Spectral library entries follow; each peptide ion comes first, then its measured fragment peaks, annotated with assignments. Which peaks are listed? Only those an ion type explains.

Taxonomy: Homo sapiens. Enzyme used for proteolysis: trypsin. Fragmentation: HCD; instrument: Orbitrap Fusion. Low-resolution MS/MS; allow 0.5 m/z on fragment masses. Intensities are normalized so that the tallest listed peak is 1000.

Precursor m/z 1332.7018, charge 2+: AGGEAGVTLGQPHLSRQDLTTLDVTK
Masse 129.10 Int. 104 b2; Masse 248.17 Int. 73 y2
Masse 315.16 Int. 53 b4; Masse 347.29 Int. 193 y3
Masse 369.25 Int. 61 b5-NH3; Masse 425.24 Int. 55 b6-H2O
Masse 443.27 Int. 122 b6; Masse 462.35 Int. 201 y4
Masse 514.34 Int. 104 a7; Masse 524.29 Int. 61 b7-H2O
Masse 542.27 Int. 117 b7; Masse 575.36 Int. 105 y5
Masse 625.32 Int. 84 b8-H2O; Masse 643.33 Int. 86 b8
Masse 676.43 Int. 133 y6; Masse 728.39 Int. 58 a9
Masse 738.43 Int. 107 b9-H2O; Masse 756.41 Int. 94 b9
Masse 777.49 Int. 136 y7; Masse 813.38 Int. 78 b10
Masse 830.51 Int. 87 b17^2; Masse 888.24 Int. 82 b18^2
Masse 890.60 Int. 155 y8; Masse 891.56 Int. 78 y8+i
Masse 941.57 Int. 99 b11; Masse 944.73 Int. 118 b19^2
Masse 955.27 Int. 135 y17^2; Masse 995.26 Int. 121 b20^2
Masse 1045.80 Int. 175 b21^2; Masse 1062.39 Int. 169 y19^2
Masse 1102.37 Int. 176 b22^2; Masse 1140.40 Int. 143 y21^2
Masse 1159.72 Int. 758 b23^2; Masse 1175.86 Int. 266 y22^2
Masse 1209.44 Int. 562 b24^2; Masse 1259.90 Int. 391 b25^2 or y24-H2O^2
Masse 1268.83 Int. 269 y24^2; Masse 1288.81 Int. 168 b14
Masse 1323.98 Int. 1000 precursor-H2O^2; Masse 1490.07 Int. 67 y13
Masse 1724.00 Int. 137 y15; Masse 1725.06 Int. 111 y15+i
Masse 1774.99 Int. 79 b18
Estimated probability: 99%